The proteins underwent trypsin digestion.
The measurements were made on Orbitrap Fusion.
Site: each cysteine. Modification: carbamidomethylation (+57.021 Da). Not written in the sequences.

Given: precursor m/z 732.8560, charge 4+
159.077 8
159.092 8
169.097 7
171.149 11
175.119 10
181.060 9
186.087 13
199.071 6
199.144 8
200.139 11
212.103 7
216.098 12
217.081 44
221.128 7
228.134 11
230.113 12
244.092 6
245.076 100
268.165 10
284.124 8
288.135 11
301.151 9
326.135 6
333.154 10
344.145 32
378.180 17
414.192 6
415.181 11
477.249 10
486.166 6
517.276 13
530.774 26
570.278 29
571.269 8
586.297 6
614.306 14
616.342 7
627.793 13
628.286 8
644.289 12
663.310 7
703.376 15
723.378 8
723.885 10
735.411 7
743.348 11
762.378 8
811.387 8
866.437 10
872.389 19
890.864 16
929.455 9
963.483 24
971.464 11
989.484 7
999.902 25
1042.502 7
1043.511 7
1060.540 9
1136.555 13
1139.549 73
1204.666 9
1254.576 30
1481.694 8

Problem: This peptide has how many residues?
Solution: Residues: 29.

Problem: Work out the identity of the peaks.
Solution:
| m/z | ion |
|---|---|
| 378.180 | y_3 |
| 477.249 | y_4 |
| 614.306 | y_5 |
| 743.348 | y_6 |
| 872.389 | y_7 |
| 971.464 | y_8 |
| 1042.502 | y_9 |
| 1139.549 | y_10 |
| 570.278 | y_10++ |
| 1254.576 | y_11 |
| 627.793 | y_11++ |
| 1481.694 | y_13 |
| 762.378 | y_22+++ |
| 245.076 | b_2 |
| 344.145 | b_3 |
| 415.181 | b_4 |
| 644.289 | b_7 |
| 200.139 | y_2-H2O |
| 326.135 | b_3-H2O |
| 217.081 | a_2 |
| 159.077 | internal-TG |
| 169.097 | internal-PA |
| 186.087 | internal-AN |
| 212.103 | internal-ATG-H2O |
| 216.098 | internal-SGA |
| 228.134 | internal-NI |
| 230.113 | internal-ATG |
| 268.165 | internal-PAV |
| 284.124 | internal-DPA |
| 301.151 | internal-ATGA |
| 333.154 | internal-FAN |
| 663.310 | internal-PAVEEH |
| 1043.511 | y_9 13C |

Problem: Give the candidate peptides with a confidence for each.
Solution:
- DEVATGAISGAVGTFANIDPAVEEHVCAK (99%)

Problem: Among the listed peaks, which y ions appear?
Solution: y3, y4, y5, y6, y7, y8, y9, y10, y11, y13 and y22.

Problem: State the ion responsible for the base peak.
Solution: m/z 245.076: b_2, the first 2 residues (DE), charge 1+.

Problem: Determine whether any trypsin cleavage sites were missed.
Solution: None were missed.

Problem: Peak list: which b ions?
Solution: b2, b3, b4 and b7.